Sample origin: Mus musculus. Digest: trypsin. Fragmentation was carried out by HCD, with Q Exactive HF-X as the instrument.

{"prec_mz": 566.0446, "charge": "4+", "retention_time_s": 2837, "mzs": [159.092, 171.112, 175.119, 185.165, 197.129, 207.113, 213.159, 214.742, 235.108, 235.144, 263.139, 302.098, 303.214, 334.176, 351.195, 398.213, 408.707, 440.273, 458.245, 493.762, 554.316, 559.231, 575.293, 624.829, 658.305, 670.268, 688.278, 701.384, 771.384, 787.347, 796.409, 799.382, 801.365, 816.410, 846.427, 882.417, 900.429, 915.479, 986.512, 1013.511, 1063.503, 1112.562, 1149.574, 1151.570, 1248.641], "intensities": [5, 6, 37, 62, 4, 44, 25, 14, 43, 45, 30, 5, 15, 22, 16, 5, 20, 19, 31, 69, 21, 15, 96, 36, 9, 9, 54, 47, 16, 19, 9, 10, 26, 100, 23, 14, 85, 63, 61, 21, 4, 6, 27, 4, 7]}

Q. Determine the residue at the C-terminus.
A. Arginine, written R.

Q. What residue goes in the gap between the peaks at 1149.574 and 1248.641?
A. Observed 99.067, residue mass 99.068, matched to valine (V).

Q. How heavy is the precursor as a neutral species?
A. A neutral mass of 2260.149 Da follows from (m/z − 1.00728) × 4.

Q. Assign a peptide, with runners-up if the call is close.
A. IVKDGEEEIVYAVDFNHKR
P(correct): 99%
Next best: none

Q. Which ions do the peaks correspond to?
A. 816.410 y6; 575.293 y9²⁺; 900.429 b8; 493.762 y8²⁺; 915.479 y7; 185.165 a2; 986.512 y8; 701.384 y5; 235.144 internal VY-CO; 207.113 internal YA-CO; 235.108 internal YA; 175.119 y1; 624.829 y10²⁺; 458.245 y7²⁺; 263.139 internal VY; 1149.574 y9; 213.159 b2; 334.176 internal VYA; 1013.511 b9; 554.316 y4; 408.707 y6²⁺; 440.273 y3; 351.195 y5²⁺; 771.384 b7; 303.214 y2; 882.417 b8-H2O; 799.382 y6-NH3; 1248.641 y10; 171.112 internal AV; 302.098 internal DGE

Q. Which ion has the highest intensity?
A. m/z 816.410 is assigned as y6, that is, the last 6 residues (DFNHKR), charge 1+.